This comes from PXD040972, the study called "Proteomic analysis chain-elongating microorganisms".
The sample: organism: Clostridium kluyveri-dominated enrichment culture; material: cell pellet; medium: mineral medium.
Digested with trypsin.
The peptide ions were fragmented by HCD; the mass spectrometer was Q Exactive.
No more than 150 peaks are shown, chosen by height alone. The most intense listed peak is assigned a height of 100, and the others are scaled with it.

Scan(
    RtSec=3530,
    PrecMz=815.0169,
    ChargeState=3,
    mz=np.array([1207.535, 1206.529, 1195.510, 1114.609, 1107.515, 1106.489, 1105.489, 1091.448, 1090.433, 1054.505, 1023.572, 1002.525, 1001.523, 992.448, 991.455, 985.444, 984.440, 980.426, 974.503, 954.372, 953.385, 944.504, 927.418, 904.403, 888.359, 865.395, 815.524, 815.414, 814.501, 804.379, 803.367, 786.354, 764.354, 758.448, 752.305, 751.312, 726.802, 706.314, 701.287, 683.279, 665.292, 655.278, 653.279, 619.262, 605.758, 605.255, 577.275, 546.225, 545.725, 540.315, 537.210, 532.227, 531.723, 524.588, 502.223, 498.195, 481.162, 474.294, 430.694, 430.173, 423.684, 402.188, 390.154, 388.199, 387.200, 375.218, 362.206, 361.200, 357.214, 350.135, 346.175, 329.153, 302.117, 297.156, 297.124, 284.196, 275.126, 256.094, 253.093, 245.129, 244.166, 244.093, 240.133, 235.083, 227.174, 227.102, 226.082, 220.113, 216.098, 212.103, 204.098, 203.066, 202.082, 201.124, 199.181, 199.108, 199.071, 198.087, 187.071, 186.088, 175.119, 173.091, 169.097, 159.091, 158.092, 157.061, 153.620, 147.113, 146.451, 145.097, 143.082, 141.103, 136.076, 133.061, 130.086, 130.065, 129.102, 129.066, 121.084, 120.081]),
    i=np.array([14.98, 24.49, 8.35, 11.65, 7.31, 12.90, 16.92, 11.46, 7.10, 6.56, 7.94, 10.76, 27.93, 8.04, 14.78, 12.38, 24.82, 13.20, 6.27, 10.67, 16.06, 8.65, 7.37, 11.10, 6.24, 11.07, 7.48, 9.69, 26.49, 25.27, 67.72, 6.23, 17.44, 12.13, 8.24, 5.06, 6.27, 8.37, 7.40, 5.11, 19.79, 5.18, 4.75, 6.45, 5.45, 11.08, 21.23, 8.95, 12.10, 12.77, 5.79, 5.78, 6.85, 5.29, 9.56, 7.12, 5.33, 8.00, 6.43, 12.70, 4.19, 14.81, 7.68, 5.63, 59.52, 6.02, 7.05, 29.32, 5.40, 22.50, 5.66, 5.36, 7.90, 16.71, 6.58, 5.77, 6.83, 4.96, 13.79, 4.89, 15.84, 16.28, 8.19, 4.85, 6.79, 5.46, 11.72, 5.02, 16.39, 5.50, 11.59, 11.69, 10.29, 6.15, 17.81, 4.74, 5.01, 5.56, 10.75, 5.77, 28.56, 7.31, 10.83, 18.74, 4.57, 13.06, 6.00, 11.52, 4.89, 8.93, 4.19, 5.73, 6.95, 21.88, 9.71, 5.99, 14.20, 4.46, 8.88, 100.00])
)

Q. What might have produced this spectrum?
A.
  SN[Deamidated]FVDHHDHFTNSTPESEWR 95%

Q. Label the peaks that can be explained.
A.
y1 +R 175.119
y2 +W 361.200
y4 +SE 577.275
y5 +E 706.314
y6 +P 803.367
y6++ 402.188
y7 +T 904.403
y8 +S 991.455
y9 +N 1105.489
y10 +T 1206.529
b2 +SN[Deamidated] 203.066
b3 +F 350.135
b6 +VDH 701.287
b8 +HD 953.385
b9 +H 1090.433
b9++ 545.725
b10++ +F 619.262
b12++ +TN 726.802
y1-NH3 158.092
y6-NH3 786.354
b6-H2O 683.279
b9-NH3++ 537.210
int. DHH 390.154
immonium F 120.081
immonium W 159.091
immonium F isotope 121.084
y2 isotope 362.206
b9++ isotope 546.225
y9 isotope 1106.489
y10 isotope 1207.535

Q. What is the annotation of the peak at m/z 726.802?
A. For m/z 726.802, the assignment is b12++: the first 12 residues (SNFVDHHDHFTN), charge 2+.